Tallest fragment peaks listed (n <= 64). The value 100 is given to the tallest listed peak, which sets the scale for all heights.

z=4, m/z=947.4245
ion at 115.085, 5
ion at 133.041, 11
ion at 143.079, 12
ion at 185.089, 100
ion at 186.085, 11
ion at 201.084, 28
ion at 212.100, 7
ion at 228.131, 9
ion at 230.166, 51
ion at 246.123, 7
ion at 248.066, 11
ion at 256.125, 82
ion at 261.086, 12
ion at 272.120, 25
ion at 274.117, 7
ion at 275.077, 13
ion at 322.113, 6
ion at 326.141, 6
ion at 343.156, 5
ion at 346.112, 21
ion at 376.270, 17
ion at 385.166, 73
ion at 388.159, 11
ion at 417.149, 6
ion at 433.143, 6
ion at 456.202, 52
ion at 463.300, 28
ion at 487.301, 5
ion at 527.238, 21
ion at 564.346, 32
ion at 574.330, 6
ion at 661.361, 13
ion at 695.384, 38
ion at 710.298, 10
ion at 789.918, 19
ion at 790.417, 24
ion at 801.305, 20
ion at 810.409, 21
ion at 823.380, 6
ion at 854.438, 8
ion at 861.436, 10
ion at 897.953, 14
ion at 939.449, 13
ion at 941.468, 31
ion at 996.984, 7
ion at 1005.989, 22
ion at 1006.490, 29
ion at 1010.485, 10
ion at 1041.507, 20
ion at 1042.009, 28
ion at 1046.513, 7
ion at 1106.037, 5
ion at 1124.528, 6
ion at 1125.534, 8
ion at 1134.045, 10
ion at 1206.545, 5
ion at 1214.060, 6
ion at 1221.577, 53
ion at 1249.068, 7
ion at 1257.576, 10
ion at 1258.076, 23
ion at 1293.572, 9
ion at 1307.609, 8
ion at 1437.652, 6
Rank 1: (ac)-AAAEAANC(cam)IMEVSC(cam)GQAESSEK(tmt)PNAEDMTSK(tmt)
Match confidence: high, 99%
Other contenders: -
Mods: acetylation on the N-terminus, carbamidomethylation on C8, carbamidomethylation on C14, a TMT 6/10/11-plex tag on K22 and a TMT 6/10/11-plex tag on K31
Bonds covered: 24 of 30
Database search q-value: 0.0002
Neutral mass: 3785.669 Da
Order taken from the database: A1-A2, N7-C8, I9-V12, G15-Q16
Marked peaks: 185.089 b2; 256.125 b3; 385.166 b4; 1221.577 y9; 456.202 b5; 230.166 tag ion; 695.384 y4; 564.346 y3; 941.468 y13^2; 1006.490 y14^2 13C; 1042.009 y15^2 13C; 463.300 y2; 201.084 int AE; 272.120 int AAE; 790.417 y10^2 13C; 1258.076 y19^2 13C; 1005.989 y14^2; 810.409 y5; 527.238 b6; 346.112 int ANC(cam); 801.305 b8; 1041.507 y15^2; 789.918 y10^2; 376.270 y1; 897.953 y12^2; 661.361 int SSEK(tmt); 939.449 y6; 275.077 int NC(cam); 261.086 int ME; 143.079 int AA; 133.041 immonium C(cam); 388.159 int NC(cam)I; 248.066 int SC(cam); 186.085 int AN; 1257.576 y19^2; 1134.045 y17^2; 1010.485 y7; 228.131 a3; 854.438 y11^2; 1125.534 y17-NH3^2; 274.117 int C(cam)I; 246.123 int C(cam)I-CO; 1249.068 y19-NH3^2; 212.100 int PN; 996.984 y14-H2O^2; 574.330 int SEK(tmt); 417.149 int AANC(cam); 433.143 int SC(cam)GQ; 1214.060 y18^2; 1124.528 y8; 487.301 int EK(tmt); 115.085 int AA-CO; 343.156 int AAEA

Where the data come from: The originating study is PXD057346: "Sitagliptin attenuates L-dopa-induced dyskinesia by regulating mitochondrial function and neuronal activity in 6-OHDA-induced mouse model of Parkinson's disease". Sample origin: Mus musculus. Sample conditions: run type: fraction series; material: striatum; mixed conditions: vehicle + L-dopa and sitagliptin + L-dopa; fraction: fraction 05. The digestion used trypsin. The peptide ions were fragmented by HCD; the mass spectrometer was Orbitrap Exploris 240.